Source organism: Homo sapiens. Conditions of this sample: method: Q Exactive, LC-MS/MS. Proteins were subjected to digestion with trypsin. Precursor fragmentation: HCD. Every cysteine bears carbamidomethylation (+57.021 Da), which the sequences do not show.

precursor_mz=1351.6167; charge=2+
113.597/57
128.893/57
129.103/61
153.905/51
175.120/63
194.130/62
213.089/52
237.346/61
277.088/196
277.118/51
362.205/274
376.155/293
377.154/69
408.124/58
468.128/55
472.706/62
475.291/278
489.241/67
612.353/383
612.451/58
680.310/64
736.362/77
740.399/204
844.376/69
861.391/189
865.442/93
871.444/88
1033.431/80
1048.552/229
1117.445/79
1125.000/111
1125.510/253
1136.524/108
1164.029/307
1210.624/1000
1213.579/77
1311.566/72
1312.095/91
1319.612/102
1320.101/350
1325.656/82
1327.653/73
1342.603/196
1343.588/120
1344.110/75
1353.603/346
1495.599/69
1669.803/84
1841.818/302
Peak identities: y4 at 362.205 | y5 +L at 475.291 | y6 +H at 612.353 | y7 +Q at 740.399 | y8 +M at 871.444 | y11 +PEL at 1210.624 | y12 +D at 1325.656 | y15 +EQS at 1669.803 | y17 +GD at 1841.818 | y22^2 at 1164.029 | y23^2 +V at 1213.579 | b2 +M(+15.99)E at 277.088 | b3 +V at 376.155 | b8 at 861.391 | b10 +GD at 1033.431 | y1-18 at 129.103 | b2-64 at 213.089 | p-64^2 at 1319.612 | p-18^2 at 1342.603
Best candidate: M(+15.99)EVGPTMVGDEQSDPELMQHLGASK
Estimated confidence: 90%
Precursor error: +5.7 ppm; Protein's organism: Homo sapiens; Observed mass: 2701.219 Da; Residues the ladder does not order: M1-E2, G4-V8, G9-D10, E11-S13, P15-L17, G22-K25